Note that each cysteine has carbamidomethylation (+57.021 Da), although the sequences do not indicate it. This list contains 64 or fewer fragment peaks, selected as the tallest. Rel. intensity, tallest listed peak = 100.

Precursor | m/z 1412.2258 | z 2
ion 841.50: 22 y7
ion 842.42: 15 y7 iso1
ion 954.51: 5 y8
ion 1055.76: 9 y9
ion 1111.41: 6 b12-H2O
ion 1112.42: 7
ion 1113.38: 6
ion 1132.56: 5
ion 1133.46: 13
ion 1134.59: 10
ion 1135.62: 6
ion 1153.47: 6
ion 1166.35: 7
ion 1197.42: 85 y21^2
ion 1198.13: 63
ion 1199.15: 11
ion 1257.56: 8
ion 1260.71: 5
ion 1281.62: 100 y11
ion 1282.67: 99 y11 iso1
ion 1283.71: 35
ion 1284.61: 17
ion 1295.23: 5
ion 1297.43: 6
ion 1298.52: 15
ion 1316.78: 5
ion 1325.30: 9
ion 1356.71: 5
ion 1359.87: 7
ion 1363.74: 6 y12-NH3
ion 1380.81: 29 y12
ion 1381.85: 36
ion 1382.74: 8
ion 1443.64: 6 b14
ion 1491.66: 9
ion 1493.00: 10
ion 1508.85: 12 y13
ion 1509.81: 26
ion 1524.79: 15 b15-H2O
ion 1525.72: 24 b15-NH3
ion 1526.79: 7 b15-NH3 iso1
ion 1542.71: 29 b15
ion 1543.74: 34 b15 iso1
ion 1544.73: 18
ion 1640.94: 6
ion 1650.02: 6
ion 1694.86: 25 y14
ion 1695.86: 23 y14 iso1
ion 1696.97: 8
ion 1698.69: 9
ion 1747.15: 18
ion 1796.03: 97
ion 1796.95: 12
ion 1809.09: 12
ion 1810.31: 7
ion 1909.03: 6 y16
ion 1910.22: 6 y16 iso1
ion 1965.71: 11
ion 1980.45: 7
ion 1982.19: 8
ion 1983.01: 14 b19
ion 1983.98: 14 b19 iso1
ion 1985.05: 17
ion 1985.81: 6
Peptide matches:
1) GADSVEGVEATLWQVPETLPEQVLQK [90%]
PTMs: none; Molecular formula: C125H199N31O43; Calculated mass: 2822.4338 Da; Mass error: +1.1 ppm; Matched intensity: 51%; Protein match: NAD(P)H dehydrogenase (quinone) (KP509_35G040600, A0A8T2QGB4); Precursor neutral mass: 2822.437 Da; Order not fixed by the main ion series: G1-V5, E6-A10, T11-L12, P16-E17, P20-K26

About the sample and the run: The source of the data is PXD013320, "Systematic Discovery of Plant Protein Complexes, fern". Sample: Ceratopteris richardii. Sample conditions: run type: fraction series; material: frond extract; extract: native extract, size exclusion chromatography. The proteins underwent trypsin digestion. Acquisition was done on Orbitrap Fusion. Expect fragment mass errors of up to 0.5 m/z.